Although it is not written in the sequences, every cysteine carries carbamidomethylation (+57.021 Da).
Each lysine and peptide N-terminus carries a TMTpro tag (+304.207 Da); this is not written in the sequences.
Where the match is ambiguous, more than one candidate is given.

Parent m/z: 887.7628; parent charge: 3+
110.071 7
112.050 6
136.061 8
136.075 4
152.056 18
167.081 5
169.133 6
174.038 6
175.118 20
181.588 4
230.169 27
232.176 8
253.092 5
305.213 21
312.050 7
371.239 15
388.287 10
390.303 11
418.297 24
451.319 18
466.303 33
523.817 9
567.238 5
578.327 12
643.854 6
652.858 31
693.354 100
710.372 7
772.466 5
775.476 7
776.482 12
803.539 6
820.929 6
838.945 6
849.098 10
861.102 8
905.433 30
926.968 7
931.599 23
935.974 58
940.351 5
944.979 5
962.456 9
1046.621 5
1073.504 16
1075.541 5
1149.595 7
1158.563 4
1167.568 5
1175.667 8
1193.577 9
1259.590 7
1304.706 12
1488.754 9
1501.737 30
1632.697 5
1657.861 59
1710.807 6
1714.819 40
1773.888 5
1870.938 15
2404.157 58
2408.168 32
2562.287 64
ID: LCDPDGLS[Phospho]DEEDQKPVR
Conf.: 0.99
Modifications: phosphorylation on S8 | Elemental formula: C96[13C]14H180N25[15N]4O42PS | Calculated mass: 2660.2650 Da | Precursor error: +0.6 ppm | Protein: Protein cramped-like (Cramp1, Q6PG95) | Location: 297-313 | Observed mass: 2660.267 Da | Order not fixed by the main ion series: P4-D5, P15-V16
Explained peaks: b(3) 693.354; y(14)-H3PO4²⁺ 935.974; y(5)²⁺ 466.303; y(8)²⁺ 652.858; b(5) 905.433; b(1) 418.297; y(5) 931.599; tag ion 305.213; y(1) 175.118; y(16)-H3PO4²⁺ 1073.504; y(3) 371.239; y(14)-H3PO4 1870.938; b(2) 578.327; y(8) 1304.706; a(1) 390.303; y(6)²⁺ 523.817; y(10)-H3PO4 1488.754; b(6) 962.456; y(7) 1175.667; b(9)-H3PO4 1259.590; y(9)²⁺ 710.372; y(4) 803.539; y(8)-H2O²⁺ 643.854; y(13)-H3PO4 1773.888; b(12)-H3PO4 1632.697; y(6) 1046.621; b(7) 1075.541

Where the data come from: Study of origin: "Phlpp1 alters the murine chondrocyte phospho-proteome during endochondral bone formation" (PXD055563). Biological source: Mus musculus. Conditions of this sample: material: chondrocytes; extract: phosphopeptide enriched (Fe-NTA); fraction: 01. Proteins were cut into peptides with trypsin. Tandem mass spectra were obtained on Orbitrap Fusion Lumos.